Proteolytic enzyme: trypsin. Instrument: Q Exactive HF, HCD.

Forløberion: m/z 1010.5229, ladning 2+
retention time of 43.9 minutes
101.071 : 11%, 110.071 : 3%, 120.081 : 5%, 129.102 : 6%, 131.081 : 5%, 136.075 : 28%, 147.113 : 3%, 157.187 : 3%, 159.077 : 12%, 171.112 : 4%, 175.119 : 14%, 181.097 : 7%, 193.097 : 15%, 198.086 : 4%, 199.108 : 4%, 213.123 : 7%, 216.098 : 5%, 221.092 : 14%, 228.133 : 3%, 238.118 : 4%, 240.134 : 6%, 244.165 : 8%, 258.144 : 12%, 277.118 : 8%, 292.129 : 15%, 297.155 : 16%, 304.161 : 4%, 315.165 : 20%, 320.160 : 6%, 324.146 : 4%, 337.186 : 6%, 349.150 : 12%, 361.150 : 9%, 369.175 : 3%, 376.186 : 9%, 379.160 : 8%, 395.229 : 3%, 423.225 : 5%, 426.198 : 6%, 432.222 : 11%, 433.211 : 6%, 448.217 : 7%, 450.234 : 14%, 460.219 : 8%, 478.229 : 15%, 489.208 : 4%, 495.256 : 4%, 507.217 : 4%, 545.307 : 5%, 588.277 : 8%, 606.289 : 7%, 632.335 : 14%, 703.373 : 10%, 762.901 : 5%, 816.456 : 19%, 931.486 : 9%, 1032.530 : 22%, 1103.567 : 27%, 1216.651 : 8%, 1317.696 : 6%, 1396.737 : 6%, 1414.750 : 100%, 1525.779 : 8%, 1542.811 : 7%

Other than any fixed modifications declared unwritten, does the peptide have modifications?
No reportable modification.

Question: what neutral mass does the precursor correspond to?
2019.031 Da [(m/z − 1.00728) × 2].

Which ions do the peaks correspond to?
101.071 is imm Q, 131.081 is a2, 136.075 is imm Y, 159.077 is b2, 171.112 is internal AV, 175.119 is y1, 181.097 is internal PT-H2O, 193.097 is internal GY-CO, 199.108 is internal PT, 221.092 is internal GY, 228.133 is internal AVG, 240.134 is b3-H2O, 258.144 is b3, 292.129 is internal YQ, 297.155 is b4-H2O, 304.161 is y2, 315.165 is b4, 320.160 is internal VGY, 349.150 is internal GYQ, 432.222 is y3, 448.217 is internal VGYQ, 450.234 is a5, 460.219 is b5-H2O, 478.229 is b5, 545.307 is y4, 588.277 is b6-H2O, 606.289 is b6, 632.335 is y5, 703.373 is y6, 762.901 is y14-H2O(2+), 816.456 is y7, 931.486 is y8, 1032.530 is y9, 1103.567 is y10, 1216.651 is y11, 1317.696 is y12, 1396.737 is y13-H2O, 1414.750 is y13, 1525.779 is y14-NH3, 1542.811 is y14

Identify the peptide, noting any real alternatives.
SAVGYQPTLATDLASLQER - 99%

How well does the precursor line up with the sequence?
Taking 1010.5209 as the calculated m/z, the error equals +2.0 ppm.

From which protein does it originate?
ATP synthase subunit beta, mitochondrial (PCOR1329_LOCUS84919, A0ABN9YDJ6, Prorocentrum cordatum), residues 10 to 28 (other genes whose proteins hold it: 2).